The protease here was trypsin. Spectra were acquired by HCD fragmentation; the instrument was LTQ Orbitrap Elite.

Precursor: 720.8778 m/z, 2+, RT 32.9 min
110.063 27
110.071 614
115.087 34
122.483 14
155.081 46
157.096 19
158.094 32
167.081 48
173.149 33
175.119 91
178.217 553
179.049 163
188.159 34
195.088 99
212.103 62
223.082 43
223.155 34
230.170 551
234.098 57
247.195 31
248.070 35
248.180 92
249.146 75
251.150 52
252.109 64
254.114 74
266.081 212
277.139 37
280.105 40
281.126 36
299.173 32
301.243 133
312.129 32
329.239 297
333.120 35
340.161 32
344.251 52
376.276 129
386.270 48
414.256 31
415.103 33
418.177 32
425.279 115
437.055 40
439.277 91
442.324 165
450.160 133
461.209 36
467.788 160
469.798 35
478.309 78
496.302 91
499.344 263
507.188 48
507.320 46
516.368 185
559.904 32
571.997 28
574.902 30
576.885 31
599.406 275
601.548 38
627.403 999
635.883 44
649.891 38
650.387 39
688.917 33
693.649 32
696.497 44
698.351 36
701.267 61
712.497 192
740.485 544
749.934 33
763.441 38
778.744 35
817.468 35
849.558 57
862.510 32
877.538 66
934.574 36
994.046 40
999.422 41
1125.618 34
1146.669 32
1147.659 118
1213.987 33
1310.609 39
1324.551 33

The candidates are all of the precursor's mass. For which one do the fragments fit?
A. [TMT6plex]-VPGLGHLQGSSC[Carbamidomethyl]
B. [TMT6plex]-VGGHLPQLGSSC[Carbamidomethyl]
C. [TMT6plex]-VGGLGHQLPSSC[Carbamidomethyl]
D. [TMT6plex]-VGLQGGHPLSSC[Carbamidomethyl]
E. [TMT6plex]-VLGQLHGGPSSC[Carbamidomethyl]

[TMT6plex]-VLGQLHGGPSSC[Carbamidomethyl], labeled E.

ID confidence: 99%
Fragment assignments: immonium H = 110.07 | int(GP) = 155.08 | y1+ = 179.05 | int(HG) = 195.09 | int(GGP) = 212.10 | int(LH-CO) = 223.16 | tag ion = 230.17 | y2-H2O+ = 248.07 | int(LH) = 251.15 | int(HGG) = 252.11 | y2+ = 266.08 | int(LGQ) = 299.17 | a1+ = 301.24 | b1+ = 329.24 | b6++ = 439.28 | b2+ = 442.32 | b7++ = 467.79 | b8++ = 496.30 | b3+ = 499.34 | y5+ = 507.19 | a4+ = 599.41 | b4+ = 627.40 | y7+ = 701.27 | a5+ = 712.50 | b5+ = 740.49 | b6+ = 877.54 | b7+ = 934.57 | y10+ = 999.42